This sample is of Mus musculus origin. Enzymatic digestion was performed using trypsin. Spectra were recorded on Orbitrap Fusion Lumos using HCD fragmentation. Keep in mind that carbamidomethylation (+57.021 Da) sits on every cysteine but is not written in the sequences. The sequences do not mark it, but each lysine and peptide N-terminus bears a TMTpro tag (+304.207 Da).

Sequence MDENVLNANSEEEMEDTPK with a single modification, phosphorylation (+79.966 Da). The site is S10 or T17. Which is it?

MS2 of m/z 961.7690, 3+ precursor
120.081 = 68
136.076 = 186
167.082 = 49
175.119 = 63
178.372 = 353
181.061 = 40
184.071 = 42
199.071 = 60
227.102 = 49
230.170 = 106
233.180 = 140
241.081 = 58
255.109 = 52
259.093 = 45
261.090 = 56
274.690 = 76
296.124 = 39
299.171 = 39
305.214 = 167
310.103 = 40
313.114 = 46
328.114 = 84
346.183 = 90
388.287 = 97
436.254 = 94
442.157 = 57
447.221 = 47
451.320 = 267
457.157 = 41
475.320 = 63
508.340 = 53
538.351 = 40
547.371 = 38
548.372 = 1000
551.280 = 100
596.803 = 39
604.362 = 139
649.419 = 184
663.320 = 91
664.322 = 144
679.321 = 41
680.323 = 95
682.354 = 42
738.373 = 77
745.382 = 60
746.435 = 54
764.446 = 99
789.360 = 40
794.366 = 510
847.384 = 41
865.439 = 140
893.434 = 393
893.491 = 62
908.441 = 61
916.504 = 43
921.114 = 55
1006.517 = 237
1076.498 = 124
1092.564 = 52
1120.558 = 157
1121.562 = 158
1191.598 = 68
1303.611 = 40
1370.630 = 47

The fragment evidence, y(3) at 649.419, y(4) at 764.446 and y(5) at 893.491, agrees with S10 but not with T17. Result: site S10, MDENVLNANS[Phospho]EEEMEDTPK.

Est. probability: 99%
Ion assignments: y(1) (451.320), y(2) (548.372), y(2)^2 (274.690), y(3) (649.419), y(4) (764.446), y(5) (893.491), b(1) (436.254), b(2) (551.280), b(3) (680.323), b(4) (794.366), b(5) (893.434), b(6) (1006.517), b(7) (1120.558), b(8) (1191.598), y(4)-18 (746.435), a(5) (865.439), a(7) (1092.564), internal EE-18 (241.081), internal EE (259.093), internal EM (261.090), internal LNA (299.171), cleaved tag (305.214), b(7) isotope (1121.562)